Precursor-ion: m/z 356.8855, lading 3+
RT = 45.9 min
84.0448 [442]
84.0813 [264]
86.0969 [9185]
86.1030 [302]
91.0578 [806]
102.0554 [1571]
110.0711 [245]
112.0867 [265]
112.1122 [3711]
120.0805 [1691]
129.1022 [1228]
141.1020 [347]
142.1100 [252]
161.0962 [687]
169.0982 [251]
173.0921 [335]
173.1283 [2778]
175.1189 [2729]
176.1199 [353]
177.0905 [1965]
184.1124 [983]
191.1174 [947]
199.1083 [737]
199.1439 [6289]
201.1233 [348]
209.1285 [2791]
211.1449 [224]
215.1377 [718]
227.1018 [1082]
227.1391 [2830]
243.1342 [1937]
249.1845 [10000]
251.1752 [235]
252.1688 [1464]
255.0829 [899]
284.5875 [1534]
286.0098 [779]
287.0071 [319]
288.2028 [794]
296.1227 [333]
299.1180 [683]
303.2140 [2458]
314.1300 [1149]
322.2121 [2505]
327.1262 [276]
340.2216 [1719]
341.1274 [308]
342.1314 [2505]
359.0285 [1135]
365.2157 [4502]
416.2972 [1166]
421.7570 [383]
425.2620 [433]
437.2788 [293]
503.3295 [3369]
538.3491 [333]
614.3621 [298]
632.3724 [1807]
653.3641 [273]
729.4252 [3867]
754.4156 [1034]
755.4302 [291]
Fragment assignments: 84.0448 -> imm. E-H2O, 84.0813 -> imm. K-NH3, 86.0969 -> imm. L/I, 102.0554 -> imm. E, 112.0867 -> imm. R-NH3, 112.1122 -> a1, 173.1283 -> int(SL-CO), 175.1189 -> y1, 176.1199 -> y1+i, 199.1083 -> int(PE-CO), 199.1439 -> a2, 201.1233 -> int(SL), 209.1285 -> b2-H2O, 211.1449 -> int(LP), 227.1018 -> int(PE), 227.1391 -> b2, 252.1688 -> y4(2+), 303.2140 -> y2, 322.2121 -> b3-H2O, 340.2216 -> b3, 365.2157 -> y6(2+), 416.2972 -> y3, 421.7570 -> y7(2+), 437.2788 -> b4, 503.3295 -> y4, 614.3621 -> y5-H2O, 632.3724 -> y5, 729.4252 -> y6
Peptide matches:
- [Delta:H(2)C(2)]-ISLPESLKR	strong
Calculated monoisotopic mass: 1067.6339 Da
Precursor mass error: +0.7 ppm
Share of listed intensity explained: 62%
Order not shown by the fragments: I1-S2

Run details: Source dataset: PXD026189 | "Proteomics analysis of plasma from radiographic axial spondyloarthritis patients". The sample analysed here came from Homo sapiens. Sample details: material: depleted plasma; treatment: adalimumab; clinical group: axial spondyloarthritis, non-responder. Enzymatic digestion was performed using trypsin. The spectra were recorded on Q Exactive HF.